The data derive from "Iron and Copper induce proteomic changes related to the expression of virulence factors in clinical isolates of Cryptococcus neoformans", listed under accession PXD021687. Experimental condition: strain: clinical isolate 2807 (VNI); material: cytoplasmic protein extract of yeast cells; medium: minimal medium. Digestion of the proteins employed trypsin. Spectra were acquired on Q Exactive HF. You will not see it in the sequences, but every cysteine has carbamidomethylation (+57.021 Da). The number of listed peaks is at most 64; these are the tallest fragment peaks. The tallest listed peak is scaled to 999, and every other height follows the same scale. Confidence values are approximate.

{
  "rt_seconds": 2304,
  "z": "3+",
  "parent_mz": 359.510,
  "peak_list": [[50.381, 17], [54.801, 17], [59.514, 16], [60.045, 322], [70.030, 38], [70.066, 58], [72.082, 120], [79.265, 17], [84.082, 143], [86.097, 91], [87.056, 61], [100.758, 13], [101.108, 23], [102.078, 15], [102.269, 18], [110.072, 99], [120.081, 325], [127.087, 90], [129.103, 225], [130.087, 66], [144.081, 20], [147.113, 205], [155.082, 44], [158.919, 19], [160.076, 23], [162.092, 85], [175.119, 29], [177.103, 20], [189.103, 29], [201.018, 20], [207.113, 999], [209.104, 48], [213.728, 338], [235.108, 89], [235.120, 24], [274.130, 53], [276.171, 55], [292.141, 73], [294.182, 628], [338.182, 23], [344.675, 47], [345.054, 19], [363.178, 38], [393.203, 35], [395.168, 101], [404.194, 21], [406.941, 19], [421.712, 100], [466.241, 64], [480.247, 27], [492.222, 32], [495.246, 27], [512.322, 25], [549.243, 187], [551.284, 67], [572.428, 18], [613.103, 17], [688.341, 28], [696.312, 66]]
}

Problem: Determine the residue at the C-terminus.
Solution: That is lysine (K).

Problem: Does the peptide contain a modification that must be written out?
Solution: No.

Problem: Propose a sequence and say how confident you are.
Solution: SFGPHAADFK
Match confidence: 99%

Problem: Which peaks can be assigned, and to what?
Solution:
- 60.045: a1
- 70.066: immonium P
- 84.082: immonium K-NH3
- 101.108: immonium K
- 110.072: immonium H
- 120.081: immonium F
- 127.087: int GP-CO
- 129.103: y1-H2O
- 130.087: y1-NH3
- 147.113: y1
- 155.082: int GP
- 207.113: a2
- 209.104: int HA
- 235.108: b2
- 235.120: int PH
- 276.171: y2-H2O
- 292.141: int GPH
- 294.182: y2
- 344.675: y6(2+)
- 363.178: int GPHA
- 393.203: y7(2+)
- 395.168: int HAAD
- 421.712: y8(2+)
- 480.247: y4
- 492.222: int PHAAD
- 495.246: y9(2+)
- 551.284: y5
- 688.341: y6

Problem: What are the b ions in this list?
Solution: b2.

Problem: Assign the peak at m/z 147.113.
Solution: Ion y1 is the peak at m/z 147.113: the last residue (K), charge 1+.